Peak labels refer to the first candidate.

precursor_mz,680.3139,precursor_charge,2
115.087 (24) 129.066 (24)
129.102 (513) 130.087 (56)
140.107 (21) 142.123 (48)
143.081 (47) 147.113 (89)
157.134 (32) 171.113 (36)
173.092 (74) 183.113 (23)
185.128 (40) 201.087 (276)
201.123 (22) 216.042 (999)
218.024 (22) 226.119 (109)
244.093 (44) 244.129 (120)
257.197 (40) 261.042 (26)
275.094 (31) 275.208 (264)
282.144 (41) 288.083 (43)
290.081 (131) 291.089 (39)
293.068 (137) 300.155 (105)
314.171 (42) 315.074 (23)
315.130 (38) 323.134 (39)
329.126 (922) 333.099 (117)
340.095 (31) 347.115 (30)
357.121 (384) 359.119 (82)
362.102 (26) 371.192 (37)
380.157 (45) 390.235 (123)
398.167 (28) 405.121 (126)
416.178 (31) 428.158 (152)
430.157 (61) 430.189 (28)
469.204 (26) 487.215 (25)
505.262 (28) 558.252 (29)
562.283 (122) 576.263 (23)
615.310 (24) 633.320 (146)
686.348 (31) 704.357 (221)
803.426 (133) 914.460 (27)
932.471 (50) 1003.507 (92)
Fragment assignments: int(AA-CO) = 115.087; int(AG) = 129.066; y(1)-H2O = 129.102; y(1)-NH3 = 130.087; int(AA) = 143.081; y(1) = 147.113; int(LA-CO) = 157.134; int(VA) = 171.113; int(AE-CO) = 173.092; int(LA) = 185.128; int(AE) = 201.087; a(1) = 216.042; int(AGD) = 244.093; int(DK) = 244.129; y(2)-H2O = 257.197; y(2) = 275.208; int(AEV-H2O) = 282.144; int(GDD) = 288.083; int(AEV) = 300.155; int(LAE) = 314.171; int(AAGD) = 315.130; a(2) = 329.126; b(2) = 357.121; int(AGDD) = 359.119; int(AEVA) = 371.192; y(3) = 390.235; int(GDDK) = 416.178; b(3) = 428.158; y(4) = 505.262; y(5) = 562.283; y(6)-H2O = 615.310; y(6) = 633.320; y(7)-H2O = 686.348; y(7) = 704.357; y(8) = 803.426; y(9)-H2O = 914.460; y(9) = 932.471; y(10) = 1003.507
Top candidate: Y(ph)LAEVAAGDDKK, 0.98
Modifications: phosphorylation on Y1
Formula: C56H91N14O23P
Calculated monoisotopic mass: 1358.6119 Da
Precursor mass error: +1.0 ppm
Matched intensity: 81%
Source protein: 14-3-3 protein zeta/delta (Ywhaz, P63101)
Residues: 128-139
Organism: Mus musculus
Measured neutral mass: 1358.613 Da
Order taken from the database: Y1-L2

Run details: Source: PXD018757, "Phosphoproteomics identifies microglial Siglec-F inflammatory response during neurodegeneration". organism=Mus musculus. Recorded for this sample: method: TMT labelled, phosphopeptide enrichment, LC-MS/MS; extract: phosphotyrosine enrichment. The proteins were cleaved with trypsin. Fragmented by HCD.